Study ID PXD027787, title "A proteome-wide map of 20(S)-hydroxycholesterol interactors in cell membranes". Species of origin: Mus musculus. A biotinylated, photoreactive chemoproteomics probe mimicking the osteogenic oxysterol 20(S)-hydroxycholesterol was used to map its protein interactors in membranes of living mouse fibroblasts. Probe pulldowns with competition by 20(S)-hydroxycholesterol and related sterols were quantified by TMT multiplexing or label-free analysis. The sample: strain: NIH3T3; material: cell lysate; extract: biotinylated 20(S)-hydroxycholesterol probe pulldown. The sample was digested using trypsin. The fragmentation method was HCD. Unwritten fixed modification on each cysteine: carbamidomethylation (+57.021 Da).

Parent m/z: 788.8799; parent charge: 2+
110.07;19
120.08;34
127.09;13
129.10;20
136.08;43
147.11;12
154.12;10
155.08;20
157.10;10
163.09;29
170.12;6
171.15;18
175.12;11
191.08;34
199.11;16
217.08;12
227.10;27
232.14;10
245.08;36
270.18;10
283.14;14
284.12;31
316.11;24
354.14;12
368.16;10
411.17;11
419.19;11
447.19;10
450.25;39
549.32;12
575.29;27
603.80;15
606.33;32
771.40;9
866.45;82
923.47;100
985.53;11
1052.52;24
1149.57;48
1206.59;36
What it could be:
- DEAFETIFSQYVK - 90%
Modifications: none
Molecular formula: C73H105N15O24
Calculated monoisotopic mass: 1575.7457 Da
Precursor mass error: -0.3 ppm
Backbone bonds with an ion: 5 of 12
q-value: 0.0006
Organism: Mus musculus
Order not shown by the fragments: D1-E2, F4-E5, T6-I7, F8-V12
Ion assignments: 120.08 [immonium F]; 129.10 [y1-18]; 136.08 [immonium Y]; 147.11 [y1]; 217.08 [a2]; 245.08 [b2]; 316.11 [b3]; 771.40 [y6]; 985.53 [y8]